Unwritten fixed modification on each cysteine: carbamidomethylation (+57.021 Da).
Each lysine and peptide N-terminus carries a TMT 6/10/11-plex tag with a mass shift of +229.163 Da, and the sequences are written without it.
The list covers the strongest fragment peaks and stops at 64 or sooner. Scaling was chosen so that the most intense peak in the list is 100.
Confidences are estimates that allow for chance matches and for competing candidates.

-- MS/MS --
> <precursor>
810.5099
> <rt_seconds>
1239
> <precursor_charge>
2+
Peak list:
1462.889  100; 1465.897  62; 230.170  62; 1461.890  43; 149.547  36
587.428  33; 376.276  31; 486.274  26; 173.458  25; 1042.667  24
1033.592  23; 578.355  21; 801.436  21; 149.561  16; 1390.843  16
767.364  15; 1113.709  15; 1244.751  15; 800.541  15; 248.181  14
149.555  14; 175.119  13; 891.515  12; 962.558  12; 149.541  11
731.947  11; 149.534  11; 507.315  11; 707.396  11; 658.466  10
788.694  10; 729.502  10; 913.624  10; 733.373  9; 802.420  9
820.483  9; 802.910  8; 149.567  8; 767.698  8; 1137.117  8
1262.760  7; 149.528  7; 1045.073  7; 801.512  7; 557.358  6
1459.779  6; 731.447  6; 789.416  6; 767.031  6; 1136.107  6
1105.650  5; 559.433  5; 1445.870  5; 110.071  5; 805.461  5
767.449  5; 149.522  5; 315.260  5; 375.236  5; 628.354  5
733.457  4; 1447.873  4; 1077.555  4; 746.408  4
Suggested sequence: KAAALEAMK (high, 99%)
Modified residues: only the fixed ones | Chemical formula: C64[13C]12H133N14[15N]3O18S | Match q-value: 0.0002 | Protein: Stress-induced-phosphoprotein 1 (STIP1, P31948) | Position in protein: 434-442 | Protein's organism: Homo sapiens | Order not fixed by the main ion series: none
Assignments:
y1: 376.28
y2: 507.32
y3: 578.36
y4: 707.40
y5: 820.48
y6: 891.52
y7: 962.56
y8: 1033.59
b1: 587.43
b2: 658.47
b3: 729.50
b4: 800.54
b5: 913.62
b6: 1042.67
b7: 1113.71
b7^2: 557.36
b8: 1244.75
a1: 559.43
p-18^2: 801.51
whole tag: 230.17

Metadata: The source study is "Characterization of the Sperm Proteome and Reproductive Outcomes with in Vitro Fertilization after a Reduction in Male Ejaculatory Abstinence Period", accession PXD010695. Source species: Homo sapiens. Sample conditions: material: sperm from semen; clinical group: normal. Proteins were digested with trypsin. Instrument = Orbitrap Fusion; fragmentation = HCD.